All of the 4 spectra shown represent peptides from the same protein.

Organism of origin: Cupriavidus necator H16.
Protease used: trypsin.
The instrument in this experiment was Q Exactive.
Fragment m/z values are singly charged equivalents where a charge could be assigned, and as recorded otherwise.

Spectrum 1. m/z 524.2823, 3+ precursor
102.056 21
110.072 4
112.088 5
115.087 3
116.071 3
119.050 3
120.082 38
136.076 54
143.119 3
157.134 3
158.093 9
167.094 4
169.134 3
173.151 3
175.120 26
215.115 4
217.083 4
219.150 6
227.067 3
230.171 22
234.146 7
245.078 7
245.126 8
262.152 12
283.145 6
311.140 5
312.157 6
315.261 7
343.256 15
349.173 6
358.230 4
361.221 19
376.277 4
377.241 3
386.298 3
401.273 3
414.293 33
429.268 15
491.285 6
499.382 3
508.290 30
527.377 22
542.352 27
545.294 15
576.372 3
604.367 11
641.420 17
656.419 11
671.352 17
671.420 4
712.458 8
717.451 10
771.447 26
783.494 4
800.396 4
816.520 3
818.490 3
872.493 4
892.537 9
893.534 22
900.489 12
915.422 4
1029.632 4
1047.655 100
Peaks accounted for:
175.12 y1
262.15 y2
361.22 y3
508.29 y4
671.35 y5
800.40 y6
915.42 y7
343.26 b1
414.29 b2
527.38 b3
656.42 b4
771.45 b5
900.49 b6
158.09 y1-NH3
245.13 y2-NH3
315.26 a1
386.30 a2
499.38 a3
872.49 a6
217.08 int(ED-CO)
227.07 int(ED-H2O)
245.08 int(ED)
283.15 int(YF-CO)
311.14 int(YF)
102.06 imm. E
112.09 imm. R-NH3
120.08 imm. F
136.08 imm. Y
230.17 cleaved tag
Suggested sequence: [TMT6plex]-IALEDEYFVSR
Chance of being right: 0.99
Runners-up: -

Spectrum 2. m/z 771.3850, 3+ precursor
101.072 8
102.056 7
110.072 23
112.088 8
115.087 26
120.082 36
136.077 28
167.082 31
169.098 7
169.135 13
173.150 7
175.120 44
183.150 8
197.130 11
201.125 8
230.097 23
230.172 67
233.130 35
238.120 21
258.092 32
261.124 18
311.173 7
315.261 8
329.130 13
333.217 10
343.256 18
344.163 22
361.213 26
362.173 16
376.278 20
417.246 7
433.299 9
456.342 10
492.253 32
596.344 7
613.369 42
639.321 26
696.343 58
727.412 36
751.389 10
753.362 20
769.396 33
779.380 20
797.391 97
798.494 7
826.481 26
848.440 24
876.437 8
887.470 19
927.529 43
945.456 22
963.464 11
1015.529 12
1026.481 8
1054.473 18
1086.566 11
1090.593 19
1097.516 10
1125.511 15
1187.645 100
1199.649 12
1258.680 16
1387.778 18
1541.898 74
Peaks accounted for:
175.12 y1
417.25 y3
613.37 y5
727.41 y6
826.48 y7
927.53 y8
1090.59 y9
1187.65 y10
1258.68 y11
361.21 b1
492.25 b2
639.32 b3
696.34 b4
797.39 b5
1054.47 b7
1125.51 b8
596.34 y5-NH3
779.38 b5-H2O
876.44 b6-H2O
333.22 a1
769.40 a5
1026.48 a7
1097.52 a8
169.10 int(AP)
169.14 int(PV-CO)
197.13 int(PV)
201.13 int(TV)
230.10 int(PC[Carbamidomethyl]-CO)
233.13 int(PY-CO)
258.09 int(PC[Carbamidomethyl])
261.12 int(PY)
311.17 int(VNP)
329.13 int(PC[Carbamidomethyl]A)
344.16 int(PYT-H2O)
362.17 int(PYT)
102.06 imm. E
112.09 imm. R-NH3
120.08 imm. F
136.08 imm. Y
230.17 cleaved tag
Suggested sequence: [TMT6plex]-MMFGTPC[Carbamidomethyl]APYTVNPVLER
Chance of being right: 0.99
Runners-up: -

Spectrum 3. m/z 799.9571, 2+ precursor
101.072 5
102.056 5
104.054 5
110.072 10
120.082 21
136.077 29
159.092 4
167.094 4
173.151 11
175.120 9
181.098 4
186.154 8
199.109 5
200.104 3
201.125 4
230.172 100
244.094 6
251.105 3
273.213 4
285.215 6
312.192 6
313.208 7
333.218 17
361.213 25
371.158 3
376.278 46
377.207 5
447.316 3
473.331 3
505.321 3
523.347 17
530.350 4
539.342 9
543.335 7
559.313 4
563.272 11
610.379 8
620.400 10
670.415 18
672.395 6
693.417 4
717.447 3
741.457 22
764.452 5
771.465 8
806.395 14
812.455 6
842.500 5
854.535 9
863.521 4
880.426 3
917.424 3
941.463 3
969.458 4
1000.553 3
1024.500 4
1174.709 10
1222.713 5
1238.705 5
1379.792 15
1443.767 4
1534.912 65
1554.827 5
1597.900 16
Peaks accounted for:
376.28 y1
539.34 y2
610.38 y3
1238.71 y9
361.21 b1
559.31 b3
672.40 b4
771.47 b5
842.50 b6
693.42 y4-CH4SO
764.45 y5-CH4SO
863.52 y6-CH4SO
1174.71 y9-CH4SO
333.22 a1
312.19 int(PTL)
104.05 imm. M
136.08 imm. Y
230.17 cleaved tag
Suggested sequence: [TMT6plex]-MPTLVAM[Oxidation]AYK[TMT6plex]
Chance of being right: 0.99
Runners-up: -

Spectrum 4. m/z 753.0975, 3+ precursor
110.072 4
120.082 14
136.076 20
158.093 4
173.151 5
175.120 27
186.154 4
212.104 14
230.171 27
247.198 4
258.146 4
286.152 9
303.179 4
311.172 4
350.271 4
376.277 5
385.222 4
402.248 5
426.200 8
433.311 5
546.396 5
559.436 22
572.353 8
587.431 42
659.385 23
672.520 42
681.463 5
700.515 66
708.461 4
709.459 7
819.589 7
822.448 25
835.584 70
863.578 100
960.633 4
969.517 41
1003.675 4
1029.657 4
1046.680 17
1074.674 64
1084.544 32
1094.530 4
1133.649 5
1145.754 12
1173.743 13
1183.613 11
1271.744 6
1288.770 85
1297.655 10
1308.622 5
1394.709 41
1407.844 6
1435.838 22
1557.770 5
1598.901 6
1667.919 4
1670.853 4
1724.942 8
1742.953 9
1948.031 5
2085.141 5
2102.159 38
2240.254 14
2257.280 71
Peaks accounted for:
175.12 y1
303.18 y2
402.25 y3
572.35 y5
659.39 y6
822.45 y7
969.52 y8
1084.54 y9
1183.61 y10
1297.66 y11
1394.71 y12
1557.77 y13
1670.85 y14
587.43 b1
700.52 b2
863.58 b3
960.63 b4
1074.67 b5
1173.74 b6
1288.77 b7
1435.84 b8
1598.90 b9
1742.95 b11
158.09 y1-NH3
286.15 y2-NH3
385.22 y3-NH3
1271.74 b7-NH3
1667.92 b10-H2O
1724.94 b11-H2O
559.44 a1
672.52 a2
835.58 a3
1046.68 a5
1145.75 a6
1407.84 a8
2257.28 p
212.10 int(PN)
258.15 int(SGI)
311.17 int(PNV)
426.20 int(PNVD)
120.08 imm. F
136.08 imm. Y
230.17 cleaved tag
Suggested sequence: [TMT6plex]-K[TMT6plex]LYPNVDFYSGIVQR
Chance of being right: 0.99
Runners-up: -

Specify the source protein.
Citrate synthase (cisY, Q0K8G2).

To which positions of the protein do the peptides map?
MPTLVAMAYK (173-182), MMFGTPCAPYTVNPVLER (205-222), IALEDEYFVSR (351-361), KLYPNVDFYSGIVQR (362-376).

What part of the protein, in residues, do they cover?
The protein has 433 residues and they cover 54 of them (12%).